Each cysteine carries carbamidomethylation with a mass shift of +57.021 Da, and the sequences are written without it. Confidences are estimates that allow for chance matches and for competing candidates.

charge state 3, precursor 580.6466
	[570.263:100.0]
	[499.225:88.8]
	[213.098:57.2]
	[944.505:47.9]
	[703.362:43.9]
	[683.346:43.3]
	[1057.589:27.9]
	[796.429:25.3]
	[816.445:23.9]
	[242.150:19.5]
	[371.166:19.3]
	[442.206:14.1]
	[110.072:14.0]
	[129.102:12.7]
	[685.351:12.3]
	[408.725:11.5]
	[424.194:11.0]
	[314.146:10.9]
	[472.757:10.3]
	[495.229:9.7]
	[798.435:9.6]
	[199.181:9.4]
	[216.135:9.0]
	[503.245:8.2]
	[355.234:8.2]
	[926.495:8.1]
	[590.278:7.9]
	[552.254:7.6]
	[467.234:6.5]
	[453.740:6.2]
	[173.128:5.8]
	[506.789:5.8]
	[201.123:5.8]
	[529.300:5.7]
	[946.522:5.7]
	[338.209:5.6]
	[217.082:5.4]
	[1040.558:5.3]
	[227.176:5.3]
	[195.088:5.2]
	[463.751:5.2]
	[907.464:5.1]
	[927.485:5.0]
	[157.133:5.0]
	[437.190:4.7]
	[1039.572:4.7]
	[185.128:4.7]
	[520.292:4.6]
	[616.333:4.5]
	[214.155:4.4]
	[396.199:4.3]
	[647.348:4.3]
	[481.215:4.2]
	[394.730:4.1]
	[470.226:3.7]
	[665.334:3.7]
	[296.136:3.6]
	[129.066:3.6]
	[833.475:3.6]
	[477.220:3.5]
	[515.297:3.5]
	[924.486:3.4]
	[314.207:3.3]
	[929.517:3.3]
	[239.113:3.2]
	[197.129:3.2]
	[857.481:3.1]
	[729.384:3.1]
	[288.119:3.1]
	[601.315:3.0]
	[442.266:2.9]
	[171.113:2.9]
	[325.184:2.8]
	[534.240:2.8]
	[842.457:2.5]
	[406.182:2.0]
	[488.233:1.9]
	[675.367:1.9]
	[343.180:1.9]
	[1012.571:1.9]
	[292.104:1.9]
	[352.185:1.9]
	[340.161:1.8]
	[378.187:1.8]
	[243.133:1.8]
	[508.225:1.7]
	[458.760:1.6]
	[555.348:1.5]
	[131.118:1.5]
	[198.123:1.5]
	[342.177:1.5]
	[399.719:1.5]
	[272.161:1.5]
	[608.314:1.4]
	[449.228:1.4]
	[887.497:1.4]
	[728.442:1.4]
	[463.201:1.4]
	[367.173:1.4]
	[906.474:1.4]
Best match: SKSEASLLQLLAGAGTHG - high
Elemental formula: C74H126N22O26 | Monoisotopic mass: 1738.9214 Da | Intensity explained: 85% | Backbone bonds with an ion: 13 of 17 | Residues the ladder does not order: S1-K2, S3-A5, H17-G18
Explained peaks: 110.072 is H immonium; 129.066 is int. AG; 157.133 is int. LA-CO; 173.128 is int. SL-CO; 185.128 is int. LA; 195.088 is y2-H2O; 198.123 is b2-H2O; 199.181 is int. LL-CO; 201.123 is int. SL; 213.098 is y2; 214.155 is int. LQ-CO; 216.135 is b2; 217.082 is int. SE; 227.176 is int. LL; 239.113 is int. TH; 242.150 is int. LQ; 272.161 is int. ASL; 288.119 is int. SEA; 296.136 is y3-H2O; 314.146 is y3; 314.207 is int. SLL; 342.177 is y8(2+); 343.180 is b7-H2O(2+); 352.185 is b7(2+); 355.234 is int. LLQ; 367.173 is int. AGTH; 371.166 is y4; 399.719 is b8-H2O(2+); 408.725 is b8(2+); 424.194 is y5-H2O; 442.206 is y5; 442.266 is int. SLLQ; 453.740 is y10-H2O(2+); 463.751 is b9-H2O(2+); 472.757 is b9(2+); 481.215 is y6-H2O; 499.225 is y6; 503.245 is b5; 520.292 is b10-H2O(2+); 529.300 is b10(2+); 552.254 is y7-H2O; 570.263 is y7; 590.278 is b6; 665.334 is y8-H2O; 675.367 is a7; 683.346 is y8; 685.351 is b7-H2O; 703.362 is b7; 796.429 is y9; 798.435 is b8-H2O; 816.445 is b8; 906.474 is y10-H2O; 907.464 is y10-NH3; 924.486 is y10; 926.495 is b9-H2O; 927.485 is b9-NH3; 944.505 is b9; 1039.572 is b10-H2O; 1040.558 is b10-NH3; 1057.589 is b10

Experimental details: Sampled organism(s): Homo sapiens. Fragmentation was done with HCD.